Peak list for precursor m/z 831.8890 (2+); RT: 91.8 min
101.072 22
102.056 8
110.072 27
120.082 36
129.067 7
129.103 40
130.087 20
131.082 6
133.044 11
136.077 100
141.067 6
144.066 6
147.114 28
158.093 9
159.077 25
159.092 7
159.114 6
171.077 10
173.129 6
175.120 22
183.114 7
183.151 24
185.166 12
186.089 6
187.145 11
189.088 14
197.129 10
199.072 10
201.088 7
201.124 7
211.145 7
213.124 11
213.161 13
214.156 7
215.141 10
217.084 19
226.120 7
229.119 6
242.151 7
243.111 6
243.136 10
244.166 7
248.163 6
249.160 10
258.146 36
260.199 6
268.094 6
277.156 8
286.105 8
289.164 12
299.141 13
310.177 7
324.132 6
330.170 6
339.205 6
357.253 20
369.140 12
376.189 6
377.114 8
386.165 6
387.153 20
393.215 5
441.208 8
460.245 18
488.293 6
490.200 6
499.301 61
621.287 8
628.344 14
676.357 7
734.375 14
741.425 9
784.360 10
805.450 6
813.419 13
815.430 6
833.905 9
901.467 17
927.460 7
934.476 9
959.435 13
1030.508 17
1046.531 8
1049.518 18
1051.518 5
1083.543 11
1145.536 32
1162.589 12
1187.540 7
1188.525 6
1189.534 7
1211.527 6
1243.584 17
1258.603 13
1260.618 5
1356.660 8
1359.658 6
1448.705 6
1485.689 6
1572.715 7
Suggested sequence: DTSTLDEC(cam)LEPLGGR [99%]
Mods: carbamidomethylation on C8
Molecular formula: C67H111N19O28S
Monoisotopic mass: 1661.7567 Da
Error: +4.1 ppm
Intensity explained: 25%
Bonds covered: 11 of 14
Order taken from the database: D1-T2, P11-L12
Interpreted peaks: 499.301: y5, 1145.536: y10, 175.120: y1, 387.153: b4-18, 217.084: b2, 1030.508: y9, 901.467: y8, 189.088: a2, 628.344: y6, 1258.603: y11, 289.164: y3, 133.044: imm(C(cam)), 199.072: b2-18, 741.425: y7, 158.093: y1-17, 286.105: b3-18, 102.056: imm(E), 621.287: y11-17^2+, 330.170: int. TLD, 1359.658: y12

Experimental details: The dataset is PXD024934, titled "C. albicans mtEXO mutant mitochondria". Sample origin: Candida albicans. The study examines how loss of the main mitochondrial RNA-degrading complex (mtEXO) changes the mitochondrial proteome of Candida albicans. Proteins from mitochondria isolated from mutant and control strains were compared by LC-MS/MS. Experimental condition: material: isolated mitochondria; extract: FASP trypsin digest. Cleaved with trypsin. Fragment spectra were generated by HCD and measured on LTQ Orbitrap Elite.